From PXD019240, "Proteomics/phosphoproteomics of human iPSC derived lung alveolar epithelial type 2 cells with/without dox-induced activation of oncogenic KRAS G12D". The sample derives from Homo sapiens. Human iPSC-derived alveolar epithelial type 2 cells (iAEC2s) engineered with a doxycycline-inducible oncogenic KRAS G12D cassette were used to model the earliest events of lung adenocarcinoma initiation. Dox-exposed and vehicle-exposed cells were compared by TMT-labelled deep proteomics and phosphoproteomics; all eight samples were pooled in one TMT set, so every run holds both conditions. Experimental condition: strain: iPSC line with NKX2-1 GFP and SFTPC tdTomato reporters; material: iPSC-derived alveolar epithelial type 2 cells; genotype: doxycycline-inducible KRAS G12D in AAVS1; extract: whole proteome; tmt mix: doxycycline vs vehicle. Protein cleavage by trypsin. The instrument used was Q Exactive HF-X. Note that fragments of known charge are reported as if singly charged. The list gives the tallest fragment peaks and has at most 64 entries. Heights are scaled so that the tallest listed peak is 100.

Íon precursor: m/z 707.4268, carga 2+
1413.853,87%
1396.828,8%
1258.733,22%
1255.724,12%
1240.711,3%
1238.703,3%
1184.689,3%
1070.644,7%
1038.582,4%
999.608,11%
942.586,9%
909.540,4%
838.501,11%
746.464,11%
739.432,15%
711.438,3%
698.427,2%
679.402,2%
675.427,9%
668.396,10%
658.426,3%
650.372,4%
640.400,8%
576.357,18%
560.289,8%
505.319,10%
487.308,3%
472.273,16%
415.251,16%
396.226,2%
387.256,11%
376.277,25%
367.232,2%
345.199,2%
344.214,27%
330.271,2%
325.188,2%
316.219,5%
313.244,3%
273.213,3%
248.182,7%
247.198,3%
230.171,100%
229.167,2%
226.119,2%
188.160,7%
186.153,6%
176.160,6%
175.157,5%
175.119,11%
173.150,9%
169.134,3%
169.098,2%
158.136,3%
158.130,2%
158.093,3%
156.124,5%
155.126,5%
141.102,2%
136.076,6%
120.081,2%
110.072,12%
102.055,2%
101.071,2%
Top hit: [TMT6plex]-NAGPVAVAEK[TMT6plex]
Confidence in the match: high, 99%
PTMs: a TMT 6/10/11-plex tag on the N-terminus and a TMT 6/10/11-plex tag on K10 | Theoretical neutral mass: 1412.8393 Da | Precursor mass error: -0.2 ppm | Share of listed intensity explained: 70% | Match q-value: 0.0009 | Source protein: E3 SUMO-protein ligase ZNF451 (ZNF451, Q9Y4E5) | Residues: 340-349 | Neutral mass: 1412.839 Da | Order not shown by the fragments: P4-V5
Fragment ions:
102.06  imm E
226.12  internal AGP
230.17  cleaved tag
316.22  a1
325.19  internal AGPV
344.21  b1
367.23  internal PVAV
376.28  y1
387.26  a2
415.25  b2
472.27  b3
487.31  y2-H2O
505.32  y2
576.36  y3
640.40  a5
668.40  b5
675.43  y4
698.43  precursor-H2O^2+
711.44  a6
739.43  b6
746.46  y5
838.50  b7
909.54  b8
942.59  y7
999.61  y8
1038.58  b9
1070.64  y9
1413.85  precursor